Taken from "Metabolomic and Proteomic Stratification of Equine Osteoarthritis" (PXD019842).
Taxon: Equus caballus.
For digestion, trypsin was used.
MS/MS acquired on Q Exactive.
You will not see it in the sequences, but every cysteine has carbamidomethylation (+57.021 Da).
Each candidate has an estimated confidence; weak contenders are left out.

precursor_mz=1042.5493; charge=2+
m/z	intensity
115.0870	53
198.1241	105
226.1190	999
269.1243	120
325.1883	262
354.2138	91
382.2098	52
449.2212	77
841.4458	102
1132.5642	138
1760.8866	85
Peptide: PQVPNGIFVSGFGPLYTYK, probability 60%
Precursor neutral mass: 2083.084 Da
Annotated peaks: 841.4458 is y7 | 1132.5642 is y10 | 226.1190 is b2 | 325.1883 is b3 | 198.1241 is a2 | 269.1243 is internal PNG | 382.2098 is internal PNGI